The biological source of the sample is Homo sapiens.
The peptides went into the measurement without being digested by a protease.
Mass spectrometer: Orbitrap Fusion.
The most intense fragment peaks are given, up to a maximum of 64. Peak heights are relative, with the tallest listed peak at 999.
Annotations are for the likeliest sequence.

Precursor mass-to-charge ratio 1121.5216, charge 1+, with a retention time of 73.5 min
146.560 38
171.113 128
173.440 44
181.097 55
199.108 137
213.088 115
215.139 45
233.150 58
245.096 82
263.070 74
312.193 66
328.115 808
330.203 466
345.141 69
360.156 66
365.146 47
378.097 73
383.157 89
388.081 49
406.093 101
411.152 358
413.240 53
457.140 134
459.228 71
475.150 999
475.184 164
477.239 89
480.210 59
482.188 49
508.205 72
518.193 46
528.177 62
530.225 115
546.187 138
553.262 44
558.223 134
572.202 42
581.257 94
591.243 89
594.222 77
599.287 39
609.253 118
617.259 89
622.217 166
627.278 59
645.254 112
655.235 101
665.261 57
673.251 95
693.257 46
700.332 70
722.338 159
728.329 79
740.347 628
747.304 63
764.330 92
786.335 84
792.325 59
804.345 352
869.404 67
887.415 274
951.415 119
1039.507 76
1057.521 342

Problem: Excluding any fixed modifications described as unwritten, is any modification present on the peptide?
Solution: Yes (oxidation on M7).

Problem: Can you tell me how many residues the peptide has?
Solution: Number of residues: 10.

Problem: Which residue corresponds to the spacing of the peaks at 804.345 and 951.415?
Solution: The separation is 147.070, consistent with phenylalanine (F) at residue mass 147.068.

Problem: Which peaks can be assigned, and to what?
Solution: 740.347 is y7-CH4SO+, 330.203 is y3+, 804.345 is y7+, 1057.521 is precursor-CH4SO+, 887.415 is y8-CH4SO+, 171.113 is b2+, 951.415 is y8+, 764.330 is a7+, 477.239 is y4+, 786.335 is y7-H2O+, 728.329 is b7-CH4SO+, 459.228 is y4-H2O+, 312.193 is y3-H2O+, 792.325 is b7+, 627.278 is b6-H2O+, 233.150 is y2+, 413.240 is y4-CH4SO+, 215.139 is y2-H2O+

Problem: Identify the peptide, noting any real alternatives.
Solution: {"AVFPDDM[+15.9949]PTL": "secure"}

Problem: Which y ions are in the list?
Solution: y2, y3, y4, y7 and y8.

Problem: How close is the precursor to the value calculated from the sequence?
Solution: Referenced to the computed m/z of 1121.5183, the error is +2.9 ppm.

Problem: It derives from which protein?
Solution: Histone-lysine N-methyltransferase 2A (KMT2A, Q03164), residues 1084 to 1093.

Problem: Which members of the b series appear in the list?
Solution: b2 and b7.